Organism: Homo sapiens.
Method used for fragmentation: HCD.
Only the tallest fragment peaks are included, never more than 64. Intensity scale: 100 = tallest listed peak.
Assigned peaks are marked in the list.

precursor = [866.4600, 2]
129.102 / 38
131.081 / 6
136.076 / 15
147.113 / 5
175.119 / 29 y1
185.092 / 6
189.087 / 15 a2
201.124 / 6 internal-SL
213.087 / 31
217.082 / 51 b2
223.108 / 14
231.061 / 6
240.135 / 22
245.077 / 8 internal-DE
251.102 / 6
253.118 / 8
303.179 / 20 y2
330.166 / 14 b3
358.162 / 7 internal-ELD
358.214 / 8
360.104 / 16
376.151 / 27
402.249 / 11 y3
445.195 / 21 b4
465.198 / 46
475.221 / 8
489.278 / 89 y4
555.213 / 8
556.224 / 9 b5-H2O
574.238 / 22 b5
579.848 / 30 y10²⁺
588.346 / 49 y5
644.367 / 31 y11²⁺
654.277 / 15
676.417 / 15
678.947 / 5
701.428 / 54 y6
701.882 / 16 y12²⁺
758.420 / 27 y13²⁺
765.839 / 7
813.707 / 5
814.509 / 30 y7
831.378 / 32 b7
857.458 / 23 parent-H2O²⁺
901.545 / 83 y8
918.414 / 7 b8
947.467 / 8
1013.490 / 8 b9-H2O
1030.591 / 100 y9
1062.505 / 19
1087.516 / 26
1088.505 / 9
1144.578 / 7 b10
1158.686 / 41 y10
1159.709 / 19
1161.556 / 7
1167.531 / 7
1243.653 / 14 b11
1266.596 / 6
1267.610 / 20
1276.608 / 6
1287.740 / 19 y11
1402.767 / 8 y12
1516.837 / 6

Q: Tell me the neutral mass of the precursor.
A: 1730.905 Da, obtained as 2 × (m/z − 1.00728).

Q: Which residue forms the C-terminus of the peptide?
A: Residue: arginine (R).

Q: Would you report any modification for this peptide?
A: No.

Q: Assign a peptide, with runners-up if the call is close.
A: SELDEKESLLVSVQR [high, 99%]

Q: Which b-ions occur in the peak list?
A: b2, b3, b4, b5, b7, b8, b10 and b11.

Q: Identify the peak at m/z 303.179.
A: The annotation at m/z 303.179 is y2, which stands for the last 2 residues (QR), charge 1+.